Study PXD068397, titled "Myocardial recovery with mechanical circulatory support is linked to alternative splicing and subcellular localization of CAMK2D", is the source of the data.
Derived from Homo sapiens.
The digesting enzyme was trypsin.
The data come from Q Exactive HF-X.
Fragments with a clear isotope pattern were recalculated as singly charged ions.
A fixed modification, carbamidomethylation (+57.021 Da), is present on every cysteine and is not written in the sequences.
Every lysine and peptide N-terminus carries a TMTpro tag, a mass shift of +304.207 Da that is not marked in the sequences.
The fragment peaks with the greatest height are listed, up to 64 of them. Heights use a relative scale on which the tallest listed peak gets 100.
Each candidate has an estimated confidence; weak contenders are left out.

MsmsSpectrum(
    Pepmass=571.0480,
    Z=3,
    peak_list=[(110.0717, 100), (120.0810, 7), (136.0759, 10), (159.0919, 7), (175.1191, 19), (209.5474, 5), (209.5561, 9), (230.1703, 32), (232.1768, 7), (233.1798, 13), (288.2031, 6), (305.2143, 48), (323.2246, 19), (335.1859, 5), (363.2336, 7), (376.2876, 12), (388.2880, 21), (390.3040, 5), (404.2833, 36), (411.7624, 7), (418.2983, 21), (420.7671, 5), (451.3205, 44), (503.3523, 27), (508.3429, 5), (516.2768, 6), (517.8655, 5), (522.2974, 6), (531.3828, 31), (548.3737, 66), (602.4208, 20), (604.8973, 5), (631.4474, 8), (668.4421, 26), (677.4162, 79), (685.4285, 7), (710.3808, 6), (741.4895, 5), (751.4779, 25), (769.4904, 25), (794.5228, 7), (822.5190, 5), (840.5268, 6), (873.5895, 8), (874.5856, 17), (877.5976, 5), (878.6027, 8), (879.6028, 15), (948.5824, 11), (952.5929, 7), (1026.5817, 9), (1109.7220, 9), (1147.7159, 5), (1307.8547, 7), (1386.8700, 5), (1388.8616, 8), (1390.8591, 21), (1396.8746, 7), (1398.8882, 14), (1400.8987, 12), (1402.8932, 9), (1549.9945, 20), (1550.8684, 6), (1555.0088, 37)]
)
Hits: {"VVVKPEK": "confident"}
Modified residues: only the fixed ones
Formula: C61[13C]21H142N12[15N]6O19
Intensity explained: 28%
Bonds covered: 5 of 6
Source protein: Protein PRRC2C (PRRC2C, Q9Y520)
Species: Homo sapiens
Observed mass: 1710.122 Da
Stretches of unproven order: P5-E6
Fragment annotation:
305.2143 → intact tag
376.2876 → a1
404.2833 → b1
451.3205 → y1
503.3523 → b2
517.8655 → b4 2+
602.4208 → b3
604.8973 → y5 2+
631.4474 → internal-VVK
677.4162 → y3
1109.7220 → y4
1307.8547 → y6